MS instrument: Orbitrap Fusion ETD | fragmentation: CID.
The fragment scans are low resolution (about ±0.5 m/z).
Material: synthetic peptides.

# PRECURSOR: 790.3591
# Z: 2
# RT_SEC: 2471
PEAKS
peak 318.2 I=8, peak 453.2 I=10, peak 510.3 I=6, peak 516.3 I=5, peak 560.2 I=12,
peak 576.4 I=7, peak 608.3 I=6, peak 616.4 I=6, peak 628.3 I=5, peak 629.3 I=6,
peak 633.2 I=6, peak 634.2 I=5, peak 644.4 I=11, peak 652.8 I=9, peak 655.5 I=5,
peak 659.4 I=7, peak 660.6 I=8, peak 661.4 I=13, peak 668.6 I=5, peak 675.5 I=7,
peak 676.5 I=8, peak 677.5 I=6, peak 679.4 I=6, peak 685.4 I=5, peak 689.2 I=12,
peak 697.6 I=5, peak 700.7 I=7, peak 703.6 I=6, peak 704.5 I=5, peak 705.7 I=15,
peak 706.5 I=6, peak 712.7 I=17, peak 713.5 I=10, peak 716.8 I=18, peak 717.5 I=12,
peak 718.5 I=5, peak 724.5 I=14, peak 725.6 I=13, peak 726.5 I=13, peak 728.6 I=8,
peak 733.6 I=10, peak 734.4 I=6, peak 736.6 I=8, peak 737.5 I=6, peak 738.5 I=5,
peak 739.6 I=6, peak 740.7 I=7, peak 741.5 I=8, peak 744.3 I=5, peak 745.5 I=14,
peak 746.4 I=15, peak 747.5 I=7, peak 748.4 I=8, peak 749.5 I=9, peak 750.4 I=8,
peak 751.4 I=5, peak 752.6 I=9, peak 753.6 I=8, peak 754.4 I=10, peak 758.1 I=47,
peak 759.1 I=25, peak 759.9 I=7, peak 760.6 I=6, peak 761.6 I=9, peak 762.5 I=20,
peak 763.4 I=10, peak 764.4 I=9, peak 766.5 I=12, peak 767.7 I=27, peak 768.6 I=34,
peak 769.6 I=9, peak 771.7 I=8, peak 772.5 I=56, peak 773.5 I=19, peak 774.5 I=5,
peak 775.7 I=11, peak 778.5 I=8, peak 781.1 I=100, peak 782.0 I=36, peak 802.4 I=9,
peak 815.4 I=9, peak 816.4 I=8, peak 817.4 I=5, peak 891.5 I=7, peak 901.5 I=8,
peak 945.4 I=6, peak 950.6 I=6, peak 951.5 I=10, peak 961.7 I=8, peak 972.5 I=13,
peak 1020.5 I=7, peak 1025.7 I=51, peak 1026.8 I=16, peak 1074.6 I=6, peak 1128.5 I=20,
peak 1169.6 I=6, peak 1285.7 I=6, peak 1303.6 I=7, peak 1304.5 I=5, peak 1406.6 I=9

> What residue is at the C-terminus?
E = glutamate.

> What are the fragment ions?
{"y4+": 560.2, "y5+ +E": 689.2, "y6+ +I": 802.4, "y7+ +V": 901.5, "y8+ +A": 972.5, "y11+ +EAM": 1303.6, "b5+": 608.3, "b6+ +A": 679.4, "b7+ +V": 778.5, "b8+ +I": 891.5, "b9+ +E": 1020.5, "y11-H2O+": 1285.7, "b6-H2O+": 661.4, "b11++ or y11++": 652.8, "precursor-H2O++": 781.1}

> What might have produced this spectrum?
* YLEAMAVIEHM[Oxidation]QE 98%